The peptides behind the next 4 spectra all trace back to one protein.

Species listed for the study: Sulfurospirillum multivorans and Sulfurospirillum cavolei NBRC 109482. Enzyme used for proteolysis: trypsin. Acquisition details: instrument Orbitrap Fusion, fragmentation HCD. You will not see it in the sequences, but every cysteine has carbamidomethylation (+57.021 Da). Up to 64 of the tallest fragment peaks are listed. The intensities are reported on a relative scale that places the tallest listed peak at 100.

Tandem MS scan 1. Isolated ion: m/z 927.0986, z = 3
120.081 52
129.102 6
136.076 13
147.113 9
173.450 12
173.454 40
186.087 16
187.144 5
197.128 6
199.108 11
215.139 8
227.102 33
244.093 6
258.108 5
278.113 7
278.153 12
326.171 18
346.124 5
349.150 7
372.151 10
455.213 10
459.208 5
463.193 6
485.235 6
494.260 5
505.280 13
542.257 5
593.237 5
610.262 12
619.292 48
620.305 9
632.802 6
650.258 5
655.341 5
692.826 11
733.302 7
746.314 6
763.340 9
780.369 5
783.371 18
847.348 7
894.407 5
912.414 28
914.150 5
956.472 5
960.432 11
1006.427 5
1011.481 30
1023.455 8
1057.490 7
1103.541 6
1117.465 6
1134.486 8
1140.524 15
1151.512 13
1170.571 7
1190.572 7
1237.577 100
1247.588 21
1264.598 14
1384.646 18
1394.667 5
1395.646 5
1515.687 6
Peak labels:
120.081,imm F
129.102,y(1)-H2O
136.076,imm Y
147.113,y(1)
186.087,b(2)
199.108,int PE-CO
227.102,int PE
244.093,int NE
258.108,int EQ
278.113,int NY
278.153,y(2)
326.171,int PEV
349.150,b(3)
372.151,int NEQ
455.213,int PEVE
463.193,b(4)
485.235,int LNEQ
505.280,y(4)
593.237,b(5)-NH3
610.262,b(5)
619.292,y(10)²⁺
620.305,y(5)
650.258,b(6)-NH3
692.826,y(11)²⁺
733.302,int PEVEYD
763.340,b(7)-NH3
780.369,b(7)
783.371,y(6)
894.407,b(8)
912.414,y(7)
1006.427,b(9)-NH3
1011.481,y(8)
1023.455,b(9)
1134.486,b(10)-NH3
1140.524,y(9)
1151.512,b(10)
1237.577,y(10)
1264.598,b(11)
1384.646,y(11)
1395.646,b(12)
1515.687,y(12)
Best match: ANYNFGLNEQLMFPEVEYDNIMK, very high, 99%

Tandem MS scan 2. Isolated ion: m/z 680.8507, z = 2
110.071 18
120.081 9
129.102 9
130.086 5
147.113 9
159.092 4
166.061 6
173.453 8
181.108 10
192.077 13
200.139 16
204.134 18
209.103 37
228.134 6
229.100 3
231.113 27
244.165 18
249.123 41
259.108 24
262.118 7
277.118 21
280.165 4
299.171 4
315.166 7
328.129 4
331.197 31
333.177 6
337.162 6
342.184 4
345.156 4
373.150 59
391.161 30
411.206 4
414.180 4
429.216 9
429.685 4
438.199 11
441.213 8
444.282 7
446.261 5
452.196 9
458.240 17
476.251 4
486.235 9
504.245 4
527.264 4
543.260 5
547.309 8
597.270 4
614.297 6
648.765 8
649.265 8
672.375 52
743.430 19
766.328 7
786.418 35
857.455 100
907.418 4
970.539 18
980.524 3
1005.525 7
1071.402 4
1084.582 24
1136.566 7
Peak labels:
120.081,imm F
129.102,y(1)-H2O
130.086,y(1)-NH3
147.113,y(1)
200.139,int NI-CO
228.134,int NI
229.100,int PM
244.165,y(2)
249.123,a(2)
259.108,b(2)-H2O
262.118,int FN
277.118,b(2)
299.171,int NIA
331.197,y(3)
342.184,int PML
373.150,b(3)-H2O
391.161,b(3)
414.180,int ANPM
429.216,int PMLS
444.282,y(4)
476.251,a(4)
486.235,b(4)-H2O
504.245,b(4)
672.375,y(6)
786.418,y(7)
857.455,y(8)
970.539,y(9)
1084.582,y(10)
Best match: EFNIANPMLSPK, very high, 99%
Likely also present: AHQENWHMFDPVTLEGK, 3+, precursor 680.32. Ions: y(2) 204.134, b(2) 209.103, y(3) 333.177, b(3) 337.162, y(4) 446.261, y(5) 547.309, y(7) 743.430, b(6) 766.328, y(9) 1005.525, y(10) 1136.566

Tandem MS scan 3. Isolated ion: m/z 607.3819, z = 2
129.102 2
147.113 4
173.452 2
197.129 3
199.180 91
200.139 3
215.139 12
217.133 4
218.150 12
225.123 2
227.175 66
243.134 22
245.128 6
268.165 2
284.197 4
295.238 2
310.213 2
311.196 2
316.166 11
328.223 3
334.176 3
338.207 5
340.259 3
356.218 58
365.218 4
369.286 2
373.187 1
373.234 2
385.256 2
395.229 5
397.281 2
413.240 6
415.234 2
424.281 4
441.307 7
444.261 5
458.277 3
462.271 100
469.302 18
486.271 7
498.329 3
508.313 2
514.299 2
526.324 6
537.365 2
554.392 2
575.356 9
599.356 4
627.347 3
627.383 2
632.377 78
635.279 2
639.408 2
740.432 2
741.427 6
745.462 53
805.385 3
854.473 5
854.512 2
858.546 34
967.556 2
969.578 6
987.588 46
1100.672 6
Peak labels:
129.102,y(1)-H2O
147.113,y(1)
199.180,a(2)
200.139,y(2)-H2O
215.139,int LE-CO
217.133,int PF-CO
218.150,y(2)
225.123,int LE-H2O
227.175,b(2)
243.134,int LE
245.128,int PF
268.165,int GLP
284.197,int LIG
316.166,int PFA
328.223,a(3)
338.207,b(3)-H2O
356.218,b(3)
365.218,y(3)
373.234,y(7)²⁺
397.281,int LIGL
413.240,int ELIG
415.234,int GLPF
441.307,a(4)
444.261,y(4)-H2O
462.271,y(4)
469.302,b(4)
575.356,y(5)
632.377,y(6)
639.408,b(6)
745.462,y(7)
858.546,y(8)
969.578,y(9)-H2O
987.588,y(9)
1100.672,y(10)
Best match: LLELIGLPFAK, very high, 99%
Likely also present: RVEELLNLLNIEPIR, 3+, precursor 607.69. Ions: y(3) 385.256, y(4) 514.299, b(5) 627.347, y(5) 627.383, b(6) 740.432, y(6) 741.427, b(7) 854.473, y(7) 854.512, b(8) 967.556

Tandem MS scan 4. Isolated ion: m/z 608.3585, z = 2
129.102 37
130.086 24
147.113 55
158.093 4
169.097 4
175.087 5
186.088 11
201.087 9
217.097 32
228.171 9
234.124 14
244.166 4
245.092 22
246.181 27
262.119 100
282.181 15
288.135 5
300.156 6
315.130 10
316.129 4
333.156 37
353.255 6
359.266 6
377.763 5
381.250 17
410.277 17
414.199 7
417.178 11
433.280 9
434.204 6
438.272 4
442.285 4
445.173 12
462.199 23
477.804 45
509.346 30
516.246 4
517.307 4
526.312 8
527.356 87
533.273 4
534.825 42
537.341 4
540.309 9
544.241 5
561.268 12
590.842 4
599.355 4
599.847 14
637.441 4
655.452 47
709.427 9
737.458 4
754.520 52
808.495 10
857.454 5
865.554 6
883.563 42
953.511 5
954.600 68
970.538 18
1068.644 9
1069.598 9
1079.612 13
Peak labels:
129.102,y(1)-H2O
130.086,y(1)-NH3
147.113,y(1)
158.093,int NA-CO
169.097,int PA
186.088,int NA
201.087,int AE
228.171,y(2)-H2O
234.124,a(2)
245.092,b(2)-NH3
246.181,y(2)
262.119,b(2)
282.181,int PAL
300.156,int AEV
315.130,int NAE
316.129,b(3)-NH3
333.156,b(3)
359.266,y(3)
377.763,y(7)²⁺
381.250,int PALV
410.277,int KPAL
414.199,int NAEV
433.280,y(8)-H2O²⁺
434.204,a(4)
442.285,y(8)²⁺
445.173,b(4)-NH3
462.199,b(4)
477.804,y(9)²⁺
526.312,y(10)-NH3²⁺
527.356,y(5)
533.273,a(5)
534.825,y(10)²⁺
544.241,b(5)-NH3
561.268,b(5)
599.355,precursor-H2O²⁺
599.847,precursor-NH3²⁺
655.452,y(6)
754.520,y(7)
857.454,b(8)
865.554,y(8)-H2O
883.563,y(8)
953.511,b(9)-NH3
954.600,y(9)
970.538,b(9)
1068.644,y(10)
1069.598,b(10)
Best match: FNAEVKPALVK, very high, 99%

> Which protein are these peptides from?
Large ribosomal subunit protein uL5 (rplE, A0AA86AQP0, Sulfurospirillum multivorans).

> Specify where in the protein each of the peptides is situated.
FNAEVKPALVK (8-18), EFNIANPMLSPK (19-30), ANYNFGLNEQLMFPEVEYDNIMK (126-148), LLELIGLPFAK (169-179).

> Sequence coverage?
31%, that is 57 of 181 residues.